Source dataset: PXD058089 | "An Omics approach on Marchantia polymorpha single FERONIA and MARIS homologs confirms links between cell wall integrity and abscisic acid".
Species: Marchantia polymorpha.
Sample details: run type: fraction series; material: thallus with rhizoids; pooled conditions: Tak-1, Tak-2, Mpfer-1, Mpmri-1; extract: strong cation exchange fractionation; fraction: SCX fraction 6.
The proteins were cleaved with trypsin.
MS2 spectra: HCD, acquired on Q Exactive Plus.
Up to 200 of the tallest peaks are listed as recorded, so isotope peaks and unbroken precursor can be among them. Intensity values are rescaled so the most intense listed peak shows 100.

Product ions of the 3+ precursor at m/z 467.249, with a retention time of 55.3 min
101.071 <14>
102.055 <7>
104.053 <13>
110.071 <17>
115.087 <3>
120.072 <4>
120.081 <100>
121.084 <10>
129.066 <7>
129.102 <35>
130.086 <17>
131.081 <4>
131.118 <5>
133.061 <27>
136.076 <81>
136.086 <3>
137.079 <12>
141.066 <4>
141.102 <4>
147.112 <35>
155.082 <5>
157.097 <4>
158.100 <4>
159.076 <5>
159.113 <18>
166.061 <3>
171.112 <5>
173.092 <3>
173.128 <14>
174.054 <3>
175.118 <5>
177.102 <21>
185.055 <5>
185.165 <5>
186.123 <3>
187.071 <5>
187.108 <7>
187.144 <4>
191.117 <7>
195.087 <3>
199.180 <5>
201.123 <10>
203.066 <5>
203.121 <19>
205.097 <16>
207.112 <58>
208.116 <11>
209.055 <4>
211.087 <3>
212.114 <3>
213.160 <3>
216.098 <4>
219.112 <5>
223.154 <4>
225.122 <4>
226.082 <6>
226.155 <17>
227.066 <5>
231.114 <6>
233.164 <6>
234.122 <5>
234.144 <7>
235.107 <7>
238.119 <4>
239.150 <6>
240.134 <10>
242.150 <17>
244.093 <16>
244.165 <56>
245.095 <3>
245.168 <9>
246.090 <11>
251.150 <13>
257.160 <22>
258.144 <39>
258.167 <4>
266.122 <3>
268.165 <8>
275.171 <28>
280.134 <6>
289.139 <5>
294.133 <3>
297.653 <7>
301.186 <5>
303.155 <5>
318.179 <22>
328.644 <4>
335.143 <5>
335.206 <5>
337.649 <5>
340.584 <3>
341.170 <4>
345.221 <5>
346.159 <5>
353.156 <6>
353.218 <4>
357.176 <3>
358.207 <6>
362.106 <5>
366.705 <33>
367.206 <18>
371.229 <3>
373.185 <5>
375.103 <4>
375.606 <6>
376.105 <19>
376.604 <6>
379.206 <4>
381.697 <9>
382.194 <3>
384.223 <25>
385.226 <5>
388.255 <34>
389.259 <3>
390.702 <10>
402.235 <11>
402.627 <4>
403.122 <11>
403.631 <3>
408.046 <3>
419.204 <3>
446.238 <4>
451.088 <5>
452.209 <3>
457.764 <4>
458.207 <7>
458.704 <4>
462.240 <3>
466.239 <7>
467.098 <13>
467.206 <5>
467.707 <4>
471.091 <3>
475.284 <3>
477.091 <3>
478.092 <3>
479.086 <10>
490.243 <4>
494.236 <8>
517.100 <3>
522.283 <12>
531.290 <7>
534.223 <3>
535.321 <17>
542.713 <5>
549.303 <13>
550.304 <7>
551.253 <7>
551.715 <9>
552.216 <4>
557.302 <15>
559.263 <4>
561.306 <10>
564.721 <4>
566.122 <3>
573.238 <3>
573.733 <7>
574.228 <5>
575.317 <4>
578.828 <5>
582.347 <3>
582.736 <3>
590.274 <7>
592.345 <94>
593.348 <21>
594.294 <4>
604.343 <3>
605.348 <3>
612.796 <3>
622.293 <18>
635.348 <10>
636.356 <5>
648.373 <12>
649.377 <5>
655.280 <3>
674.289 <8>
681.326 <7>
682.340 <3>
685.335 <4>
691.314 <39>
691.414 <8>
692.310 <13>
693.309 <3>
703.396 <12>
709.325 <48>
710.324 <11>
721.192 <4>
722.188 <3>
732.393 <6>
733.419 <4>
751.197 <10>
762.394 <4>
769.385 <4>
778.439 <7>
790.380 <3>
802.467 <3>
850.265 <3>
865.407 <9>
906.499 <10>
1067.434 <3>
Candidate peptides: {"DQLHGASVGFIQK": "confident, 99%"}
Formula: C62H98N18O19 | Theoretical neutral mass: 1398.7256 Da | Matched intensity: 40% | Protein match: Uncharacterized protein (AXG93_3856s1070, A0A176VVZ2) | Protein positions: 122-134 | Neutral mass: 1398.725 Da | Residues the ladder does not order: D1-Q2
Ion assignments: imm(Q) 101.071 | imm(H) 110.071 | imm(F) 120.081 | imm(F) isotope 121.084 | y_1-18 129.102 | y_1-17 130.086 | y_1 147.112 | a_2 216.098 | b_2-18 226.082 | b_2-17 227.066 | b_2 244.093 | b_2 isotope 245.095 | y_2-18 257.160 | y_2-17 258.144 | int HGA 266.122 | y_4^2+ 268.165 | y_2 275.171 | int GFI 318.179 | b_7-18^2+ 346.159 | int HGAS 353.156 | b_3 357.176 | y_3-17 371.229 | int QLH 379.206 | y_3 388.255 | y_3 isotope 389.259 | int GFIQ 446.238 | a_4 466.239 | b_4 494.236 | y_10^2+ 522.283 | b_5-17 534.223 | y_4 535.321 | b_5 551.253 | y_5-17 575.317 | y_11^2+ 578.828 | y_5 592.345 | y_5 isotope 593.348 | a_6 594.294 | b_6 622.293 | a_7 681.326 | b_7-18 691.314 | y_6 691.414 | b_7 709.325 | b_7 isotope 710.324 | y_7 778.439 | b_8-18 790.380 | b_9 865.407 | y_9 906.499